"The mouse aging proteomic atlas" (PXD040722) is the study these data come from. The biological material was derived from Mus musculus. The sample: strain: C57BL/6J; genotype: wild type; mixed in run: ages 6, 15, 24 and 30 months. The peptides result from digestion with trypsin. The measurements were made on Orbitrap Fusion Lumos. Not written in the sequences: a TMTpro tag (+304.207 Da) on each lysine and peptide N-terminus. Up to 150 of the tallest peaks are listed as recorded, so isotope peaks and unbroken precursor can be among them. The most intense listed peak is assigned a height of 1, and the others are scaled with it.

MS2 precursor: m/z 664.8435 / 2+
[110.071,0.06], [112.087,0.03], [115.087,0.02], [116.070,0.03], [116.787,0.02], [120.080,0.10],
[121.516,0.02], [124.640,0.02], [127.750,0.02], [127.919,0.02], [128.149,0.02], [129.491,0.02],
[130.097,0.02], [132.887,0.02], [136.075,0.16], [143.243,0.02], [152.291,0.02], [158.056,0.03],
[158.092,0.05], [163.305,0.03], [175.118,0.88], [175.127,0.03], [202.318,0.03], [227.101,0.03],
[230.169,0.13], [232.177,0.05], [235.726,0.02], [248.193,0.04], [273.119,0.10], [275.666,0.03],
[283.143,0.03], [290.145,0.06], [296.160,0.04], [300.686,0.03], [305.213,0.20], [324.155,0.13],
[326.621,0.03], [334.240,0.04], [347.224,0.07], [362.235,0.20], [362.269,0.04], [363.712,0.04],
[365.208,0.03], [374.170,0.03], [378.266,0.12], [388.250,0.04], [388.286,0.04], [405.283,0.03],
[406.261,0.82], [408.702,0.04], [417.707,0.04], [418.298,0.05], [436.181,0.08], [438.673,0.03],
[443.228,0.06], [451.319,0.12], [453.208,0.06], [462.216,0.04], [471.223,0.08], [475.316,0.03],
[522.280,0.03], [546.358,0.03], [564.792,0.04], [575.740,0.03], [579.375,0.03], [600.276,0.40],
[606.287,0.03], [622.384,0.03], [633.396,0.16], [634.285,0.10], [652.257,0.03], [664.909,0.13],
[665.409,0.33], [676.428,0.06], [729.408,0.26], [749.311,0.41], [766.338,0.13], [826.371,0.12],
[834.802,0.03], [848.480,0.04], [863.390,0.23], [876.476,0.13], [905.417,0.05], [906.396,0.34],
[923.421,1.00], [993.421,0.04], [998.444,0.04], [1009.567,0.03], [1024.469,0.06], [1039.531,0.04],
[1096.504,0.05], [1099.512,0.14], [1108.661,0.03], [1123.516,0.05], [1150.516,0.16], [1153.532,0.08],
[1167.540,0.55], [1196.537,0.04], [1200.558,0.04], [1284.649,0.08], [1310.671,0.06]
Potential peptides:
#1 TPPEFYDR (confidence 0.99)
Formula: C55[13C]7H90N12[15N]2O18
Calculated mass: 1327.6733 Da
Explained intensity: 57%
Bonds covered: 6 of 7
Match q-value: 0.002
Protein match: Phosphorylase b kinase regulatory subunit beta (Phkb, Q7TSH2)
Observed mass: 1327.672 Da
Fragment matches: 923.421 (y7) | 175.118 (y1) | 406.261 (b1) | 749.311 (int PPEFYD) | 600.276 (y4) | 906.396 (y7-NH3) | 729.408 (b4) | 305.213 (tag ion) | 136.075 (Y immonium) | 324.155 (int PPE) | 876.476 (b5) | 378.266 (a1) | 826.371 (y6) | 120.080 (F immonium) | 273.119 (y2-NH3) | 634.285 (int PPEFY) | 471.223 (int PPEF) | 436.181 (y3-NH3) | 453.208 (y3) | 290.145 (y2) | 905.417 (y7-H2O) | 158.092 (y1-NH3) | 1039.531 (b6) | 462.216 (y7++) | 848.480 (a5) | 112.087 (R-NH3 immonium) | 374.170 (int PEF) | 652.257 (int PEFYD) | 227.101 (int PE) | 475.316 (a2)